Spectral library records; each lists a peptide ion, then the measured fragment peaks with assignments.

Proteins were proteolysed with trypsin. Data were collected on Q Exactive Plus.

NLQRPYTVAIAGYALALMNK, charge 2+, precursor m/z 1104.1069
(261.155 100)(y2+)  (392.194 80)(y3+)  (505.278 78)(y4+)  (1702.924 75)(b16+)  (204.086 72)
(1815.996 67)(b17+)  (168.065 62)  (1518.794 61)(b14+)  (1631.894 53)(b15+)  (1156.641 52)(b10+)
(642.856 51)(b12++)  (1043.555 50)(b9+)  (1788.027 50)  (759.903 46)(b14++)  (576.314 45)(y5+)
(1227.683 43)(b11+)  (1947.025 42)(b18+)  (1284.703 39)(b12+)  (1490.812 37)(a14+)  (1674.913 36)
(1603.887 35)(a15+)  (1447.758 31)(b13+)  (689.399 29)(y6+)  (438.235 28)  (760.425 26)(y7+)
(1919.016 20)  (1051.558 16)(y10+)  (226.117 16)  (512.293 16)(b4+)  (1445.656 15)
(366.138 15)  (186.075 15)  (244.129 14)(y2-NH3+)  (290.086 14)  (363.167 13)(int. AGYA)
(1128.649 13)(a10+)  (547.283 13)  (980.513 13)(y9+)  (972.529 13)(b8+)  (522.283 12)
Confidence in the match: almost certain, 99%

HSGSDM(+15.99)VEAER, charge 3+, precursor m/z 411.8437
(504.243 100)(y4+)  (484.180 97)(b5+)  (375.200 75)(y3+)  (110.072 72)(imm(H))  (175.120 59)(y1+)
(631.216 47)(b6+)  (603.310 41)(y5+)  (486.232 34)(y4-H2O+)  (225.099 21)(b2+)  (102.056 18)(imm(E))
(466.169 18)(b5-H2O+)  (567.217 15)(b6-CH4SO+)  (310.643 12)  (369.128 12)  (316.112 12)(b6++)
(104.054 11)(imm(M))  (327.079 11)  (269.127 11)  (319.649 10)  (158.093 10)(y1-NH3+)
(155.082 10)  (182.046 9)  (286.152 6)(y2-H2O+)  (561.301 6)  (539.221 6)
(284.110 6)  (287.136 5)(y2-NH3+)  (112.088 5)(imm(R-NH3))  (201.088 5)(int. EA)  (304.163 5)(y2+)
(88.040 4)(imm(D))  (603.220 4)(a6+)  (375.155 4)  (638.292 4)  (116.072 4)
(549.207 4)  (201.125 4)  (484.251 4)  (613.299 4)  (129.103 4)
Confidence in the match: almost certain, 99%